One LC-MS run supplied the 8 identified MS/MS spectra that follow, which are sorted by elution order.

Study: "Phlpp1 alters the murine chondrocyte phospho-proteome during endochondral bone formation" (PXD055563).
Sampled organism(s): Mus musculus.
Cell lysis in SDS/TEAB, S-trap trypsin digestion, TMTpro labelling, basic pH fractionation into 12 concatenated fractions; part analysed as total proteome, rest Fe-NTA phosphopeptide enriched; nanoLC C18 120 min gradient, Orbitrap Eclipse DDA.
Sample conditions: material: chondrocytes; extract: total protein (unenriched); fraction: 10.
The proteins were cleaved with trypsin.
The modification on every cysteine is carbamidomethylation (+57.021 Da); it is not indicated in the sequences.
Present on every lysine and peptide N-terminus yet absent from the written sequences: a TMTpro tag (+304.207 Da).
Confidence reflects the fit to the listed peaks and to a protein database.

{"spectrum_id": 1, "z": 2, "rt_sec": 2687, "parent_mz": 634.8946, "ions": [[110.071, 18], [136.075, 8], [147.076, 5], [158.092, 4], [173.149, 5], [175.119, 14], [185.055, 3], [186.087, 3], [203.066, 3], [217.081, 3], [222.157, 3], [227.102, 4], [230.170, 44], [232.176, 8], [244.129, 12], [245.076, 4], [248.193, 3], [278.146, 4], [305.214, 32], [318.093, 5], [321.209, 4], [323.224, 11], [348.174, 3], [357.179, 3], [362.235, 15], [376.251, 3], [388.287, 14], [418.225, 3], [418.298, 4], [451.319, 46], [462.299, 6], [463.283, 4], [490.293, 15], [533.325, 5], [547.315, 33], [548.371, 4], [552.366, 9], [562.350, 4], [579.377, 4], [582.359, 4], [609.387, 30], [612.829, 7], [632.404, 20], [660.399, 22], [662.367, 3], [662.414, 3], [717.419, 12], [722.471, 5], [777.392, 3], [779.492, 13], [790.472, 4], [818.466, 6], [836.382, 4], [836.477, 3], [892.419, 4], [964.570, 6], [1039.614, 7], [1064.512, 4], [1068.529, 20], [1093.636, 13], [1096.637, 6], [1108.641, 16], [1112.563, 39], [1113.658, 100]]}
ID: GQGIGTK
Confidence: very high
Alternatives: none close
Modifications: only the fixed ones; Chemical formula: C43[13C]14H99N11[15N]4O16; Bond coverage: 6 of 6; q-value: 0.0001; Species: Mus musculus
Interpreted peaks: 305.214 intact tag; 362.235 b1; 451.319 y1; 462.299 a2; 490.293 b2; 547.315 b3; 552.366 y2; 609.387 y3; 632.404 a4; 660.399 b4; 717.419 b5; 722.471 y4; 779.492 y5; 790.472 a6; 818.466 b6

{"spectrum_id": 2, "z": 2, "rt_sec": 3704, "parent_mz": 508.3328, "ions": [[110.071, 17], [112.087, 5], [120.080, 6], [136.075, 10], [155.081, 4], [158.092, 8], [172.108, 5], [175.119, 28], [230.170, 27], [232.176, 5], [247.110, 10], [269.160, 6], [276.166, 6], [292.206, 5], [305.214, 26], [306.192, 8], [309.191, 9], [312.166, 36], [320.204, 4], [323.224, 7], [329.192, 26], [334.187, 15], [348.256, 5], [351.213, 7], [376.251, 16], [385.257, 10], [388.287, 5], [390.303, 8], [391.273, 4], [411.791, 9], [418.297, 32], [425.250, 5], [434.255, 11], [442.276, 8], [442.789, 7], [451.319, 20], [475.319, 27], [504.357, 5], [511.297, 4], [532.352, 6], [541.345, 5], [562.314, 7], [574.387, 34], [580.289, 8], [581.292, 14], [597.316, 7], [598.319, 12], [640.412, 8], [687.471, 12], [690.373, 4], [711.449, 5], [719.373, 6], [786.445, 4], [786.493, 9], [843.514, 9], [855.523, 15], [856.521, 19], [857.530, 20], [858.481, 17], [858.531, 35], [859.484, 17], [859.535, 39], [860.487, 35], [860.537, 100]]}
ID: AVVLPGR
Confidence: very high
Alternatives: none close
Modifications: only the fixed ones; Chemical formula: C40[13C]7H83N11[15N]2O11; Bond coverage: 5 of 6; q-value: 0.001
Interpreted peaks: 112.087 Imm-R-NH3; 158.092 y1-NH3; 175.119 y1; 305.214 intact tag; 312.166 y3-NH3; 329.192 y3; 348.256 a1; 376.251 b1; 425.250 y4-NH3; 442.276 y4; 475.319 b2; 541.345 y5; 574.387 b3; 640.412 y6; 687.471 b4

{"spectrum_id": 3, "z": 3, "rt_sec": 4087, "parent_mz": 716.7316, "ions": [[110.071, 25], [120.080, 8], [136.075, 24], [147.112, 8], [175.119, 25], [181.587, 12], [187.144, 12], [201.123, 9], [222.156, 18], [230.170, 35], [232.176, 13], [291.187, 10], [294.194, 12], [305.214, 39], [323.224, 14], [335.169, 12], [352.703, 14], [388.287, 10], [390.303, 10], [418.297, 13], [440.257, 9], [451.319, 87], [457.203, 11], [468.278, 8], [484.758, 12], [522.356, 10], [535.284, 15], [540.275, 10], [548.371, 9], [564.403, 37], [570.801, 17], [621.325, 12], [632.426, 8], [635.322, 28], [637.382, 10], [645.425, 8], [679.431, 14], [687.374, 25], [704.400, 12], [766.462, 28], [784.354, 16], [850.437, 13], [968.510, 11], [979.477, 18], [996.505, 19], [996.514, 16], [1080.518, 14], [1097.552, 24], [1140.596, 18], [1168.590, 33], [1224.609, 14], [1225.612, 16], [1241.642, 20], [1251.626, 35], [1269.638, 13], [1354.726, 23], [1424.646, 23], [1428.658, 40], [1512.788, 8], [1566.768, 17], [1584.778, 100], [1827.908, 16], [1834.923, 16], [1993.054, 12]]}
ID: QRDYETATLSDIK
Confidence: very high
Alternatives: none close
Modifications: only the fixed ones; Chemical formula: C81[13C]14H156N20[15N]4O31; Bond coverage: 9 of 12; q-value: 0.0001; Species: Mus musculus
Interpreted peaks: 136.075 Imm-Y; 201.123 int. LS; 305.214 intact tag; 352.703 b3++; 451.319 y1; 540.275 b6-H2O++; 564.403 y2; 635.322 b8++; 679.431 y3; 687.374 b3-NH3; 704.400 b3; 766.462 y4; 850.437 b4-NH3; 968.510 a5; 979.477 b5-NH3; 996.505 b5; 1080.518 b6-NH3; 1097.552 b6; 1140.596 a7; 1168.590 b7; 1241.642 a8; 1251.626 b8-H2O; 1269.638 b8; 1566.768 b11-H2O; 1584.778 b11

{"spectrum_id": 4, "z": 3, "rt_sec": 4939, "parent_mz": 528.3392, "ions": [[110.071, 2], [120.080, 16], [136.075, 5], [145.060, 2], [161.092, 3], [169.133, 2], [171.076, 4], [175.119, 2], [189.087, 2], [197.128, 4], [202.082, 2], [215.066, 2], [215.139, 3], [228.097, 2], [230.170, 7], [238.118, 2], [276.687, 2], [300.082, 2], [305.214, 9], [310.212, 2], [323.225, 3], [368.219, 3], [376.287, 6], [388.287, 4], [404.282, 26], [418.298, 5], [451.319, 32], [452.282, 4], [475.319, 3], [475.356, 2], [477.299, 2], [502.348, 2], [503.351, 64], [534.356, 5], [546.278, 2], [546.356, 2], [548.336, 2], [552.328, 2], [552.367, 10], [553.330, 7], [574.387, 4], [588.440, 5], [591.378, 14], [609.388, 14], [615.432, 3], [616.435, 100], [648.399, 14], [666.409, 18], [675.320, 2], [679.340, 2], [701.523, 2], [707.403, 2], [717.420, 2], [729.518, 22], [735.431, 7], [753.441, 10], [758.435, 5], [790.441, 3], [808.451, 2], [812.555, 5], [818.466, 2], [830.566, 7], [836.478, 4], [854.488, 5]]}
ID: VVLITSGGTK
Confidence: very high
Alternatives: none close
Modifications: only the fixed ones; Chemical formula: C59[13C]14H129N13[15N]4O20; Bond coverage: 9 of 9; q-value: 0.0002; Species: Mus musculus
Interpreted peaks: 145.060 int. SG; 161.092 int. TS-CO; 171.076 int. TS-H2O; 189.087 int. TS; 197.128 int. IT-H2O; 202.082 int. SGG; 215.139 int. IT; 276.687 y2++; 305.214 intact tag; 368.219 y5-H2O++; 376.287 a1; 404.282 b1; 451.319 y1; 475.356 a2; 503.351 b2; 534.356 y2-H2O; 552.367 y2; 588.440 a3; 591.378 y3-H2O; 609.388 y3; 616.435 b3; 648.399 y4-H2O; 666.409 y4; 701.523 a4; 729.518 b4; 735.431 y5-H2O; 753.441 y5; 812.555 b5-H2O; 830.566 b5; 836.478 y6-H2O; 854.488 y6

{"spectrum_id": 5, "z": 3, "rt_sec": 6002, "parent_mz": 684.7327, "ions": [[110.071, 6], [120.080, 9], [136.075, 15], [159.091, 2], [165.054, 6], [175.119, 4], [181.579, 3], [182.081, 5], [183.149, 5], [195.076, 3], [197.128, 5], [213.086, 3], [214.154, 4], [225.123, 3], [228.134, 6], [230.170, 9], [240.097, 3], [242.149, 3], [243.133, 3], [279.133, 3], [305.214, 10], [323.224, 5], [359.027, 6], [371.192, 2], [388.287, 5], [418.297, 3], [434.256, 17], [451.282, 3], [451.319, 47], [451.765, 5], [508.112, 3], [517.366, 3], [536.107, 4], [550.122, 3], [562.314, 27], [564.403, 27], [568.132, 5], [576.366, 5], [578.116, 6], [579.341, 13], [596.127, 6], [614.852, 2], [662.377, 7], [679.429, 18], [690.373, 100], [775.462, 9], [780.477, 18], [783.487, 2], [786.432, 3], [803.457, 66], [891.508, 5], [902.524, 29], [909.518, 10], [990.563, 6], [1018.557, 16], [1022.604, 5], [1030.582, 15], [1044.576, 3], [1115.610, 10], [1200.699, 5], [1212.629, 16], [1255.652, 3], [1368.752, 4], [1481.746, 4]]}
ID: EQQLVQLETDLK
Confidence: very high
Alternatives: none close
Modifications: only the fixed ones; Chemical formula: C78[13C]14H156N18[15N]4O29; Bond coverage: 11 of 11; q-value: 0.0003; Species: Mus musculus
Interpreted peaks: 214.154 int. QL-CO; 225.123 int. LE-H2O; 228.134 int. VQ; 242.149 int. QL; 243.133 int. LE; 305.214 intact tag; 371.192 int. QLE; 434.256 b1; 451.319 y1; 562.314 b2; 564.403 y2; 662.377 a3; 679.429 y3; 690.373 b3; 775.462 a4; 780.477 y4; 786.432 b4-NH3; 803.457 b4; 891.508 y5-H2O; 902.524 b5; 909.518 y5; 1022.604 y6; 1030.582 b6

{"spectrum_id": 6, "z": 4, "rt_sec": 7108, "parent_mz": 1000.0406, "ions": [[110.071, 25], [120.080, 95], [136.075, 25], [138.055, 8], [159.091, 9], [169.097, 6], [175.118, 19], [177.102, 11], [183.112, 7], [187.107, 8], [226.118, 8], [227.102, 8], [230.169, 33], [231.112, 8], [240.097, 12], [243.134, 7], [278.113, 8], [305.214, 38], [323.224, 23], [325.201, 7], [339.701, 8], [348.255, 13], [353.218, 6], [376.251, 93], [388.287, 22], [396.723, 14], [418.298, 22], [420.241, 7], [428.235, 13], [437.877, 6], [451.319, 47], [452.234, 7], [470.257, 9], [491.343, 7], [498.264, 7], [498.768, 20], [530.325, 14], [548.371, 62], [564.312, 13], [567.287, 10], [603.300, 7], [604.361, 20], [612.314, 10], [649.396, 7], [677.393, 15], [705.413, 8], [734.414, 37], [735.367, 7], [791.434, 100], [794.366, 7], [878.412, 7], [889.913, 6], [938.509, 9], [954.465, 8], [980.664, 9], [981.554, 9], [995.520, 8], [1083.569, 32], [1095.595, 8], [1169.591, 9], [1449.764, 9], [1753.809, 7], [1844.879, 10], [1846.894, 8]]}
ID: APGFGGFGSSAVSGGSTAAMITETIIETDKPK
Confidence: high
Alternatives: none close
Modifications: only the fixed ones; Chemical formula: C158[13C]21H289N37[15N]6O56S; Bond coverage: 11 of 31; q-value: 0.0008; Species: Mus musculus
Interpreted peaks: 120.080 Imm-F; 169.097 int. VS-H2O; 187.107 int. VS; 243.134 int. IE; 305.214 intact tag; 348.255 a1; 376.251 b1; 451.319 y1; 530.325 b3; 548.371 y2; 649.396 a4; 677.393 b4; 734.414 b5; 791.434 b6; 938.509 b7; 980.664 y3; 995.520 b8; 1169.591 b10

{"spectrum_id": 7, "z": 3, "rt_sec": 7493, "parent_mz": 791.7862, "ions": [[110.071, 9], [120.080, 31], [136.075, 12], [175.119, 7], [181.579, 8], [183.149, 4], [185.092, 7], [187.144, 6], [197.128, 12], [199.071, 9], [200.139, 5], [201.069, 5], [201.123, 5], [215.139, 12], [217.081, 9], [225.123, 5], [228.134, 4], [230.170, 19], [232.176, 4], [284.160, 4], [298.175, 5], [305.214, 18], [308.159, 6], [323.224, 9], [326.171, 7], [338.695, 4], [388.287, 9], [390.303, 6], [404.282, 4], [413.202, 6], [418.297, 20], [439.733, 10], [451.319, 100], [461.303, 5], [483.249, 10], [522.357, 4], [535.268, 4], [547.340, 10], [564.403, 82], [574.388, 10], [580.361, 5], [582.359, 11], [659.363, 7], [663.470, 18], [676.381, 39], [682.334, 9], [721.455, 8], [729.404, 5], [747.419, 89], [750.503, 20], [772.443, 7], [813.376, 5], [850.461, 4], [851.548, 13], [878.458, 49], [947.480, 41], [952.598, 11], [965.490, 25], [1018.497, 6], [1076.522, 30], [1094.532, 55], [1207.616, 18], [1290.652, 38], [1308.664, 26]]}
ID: LEEAMSELTLTTSVLK
Confidence: very high
Alternatives: none close
Modifications: only the fixed ones; Chemical formula: C92[13C]14H183N19[15N]4O34S; Bond coverage: 15 of 15; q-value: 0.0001
Interpreted peaks: 187.144 int. LT-CO; 197.128 int. LT-H2O; 199.071 int. SE-H2O; 215.139 int. LT; 217.081 int. SE; 305.214 intact tag; 390.303 a1; 418.297 b1; 451.319 y1; 547.340 b2; 564.403 y2; 663.470 y3; 676.381 b3; 729.404 b4-H2O; 747.419 b4; 750.503 y4; 850.461 a5; 851.548 y5; 878.458 b5; 947.480 b6-H2O; 952.598 y6; 965.490 b6; 1076.522 b7-H2O; 1094.532 b7; 1207.616 b8; 1290.652 b9-H2O; 1308.664 b9

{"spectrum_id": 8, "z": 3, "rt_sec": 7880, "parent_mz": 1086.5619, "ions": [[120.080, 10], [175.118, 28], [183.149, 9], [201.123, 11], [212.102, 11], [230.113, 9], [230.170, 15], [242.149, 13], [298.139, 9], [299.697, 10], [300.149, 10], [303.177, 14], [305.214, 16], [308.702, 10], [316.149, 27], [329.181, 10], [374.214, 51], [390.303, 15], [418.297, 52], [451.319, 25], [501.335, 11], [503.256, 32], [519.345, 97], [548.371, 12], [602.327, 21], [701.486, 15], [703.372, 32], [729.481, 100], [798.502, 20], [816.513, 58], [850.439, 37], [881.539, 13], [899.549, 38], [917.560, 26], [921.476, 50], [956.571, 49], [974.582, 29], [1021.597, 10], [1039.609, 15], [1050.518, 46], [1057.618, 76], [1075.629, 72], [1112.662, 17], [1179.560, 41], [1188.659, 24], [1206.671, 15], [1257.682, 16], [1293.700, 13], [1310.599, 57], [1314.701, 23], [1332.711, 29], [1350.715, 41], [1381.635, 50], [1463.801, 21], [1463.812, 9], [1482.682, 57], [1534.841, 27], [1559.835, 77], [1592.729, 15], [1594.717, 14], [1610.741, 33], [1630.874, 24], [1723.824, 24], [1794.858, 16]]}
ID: ITPLSTGTMSGLAIQTAMEEAFTVEAGAR
Confidence: very high
Alternatives: none close
Modifications: only the fixed ones; Chemical formula: C134[13C]7H234N34[15N]2O47S2; Bond coverage: 26 of 28; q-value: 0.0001; Species: Mus musculus
Interpreted peaks: 120.080 Imm-F; 175.118 y1; 201.123 int. LS; 212.102 int. QT-H2O; 230.113 int. QT; 242.149 int. IQ; 303.177 y3; 305.214 intact tag; 329.181 int. SGLA; 374.214 y4; 390.303 a1; 418.297 b1; 501.335 b2-H2O; 503.256 y5; 519.345 b2; 602.327 y6; 701.486 a4; 703.372 y7; 729.481 b4; 798.502 b5-H2O; 816.513 b5; 850.439 y8; 899.549 b6-H2O; 917.560 b6; 921.476 y9; 956.571 b7-H2O; 974.582 b7; 1050.518 y10; 1057.618 b8-H2O; 1075.629 b8; 1179.560 y11; 1188.659 b9-H2O; 1206.671 b9; 1293.700 b10; 1310.599 y12; 1332.711 b11-H2O; 1350.715 b11; 1381.635 y13; 1463.812 b12; 1482.682 y14; 1534.841 b13; 1592.729 y15-H2O; 1610.741 y15; 1723.824 y16; 1794.858 y17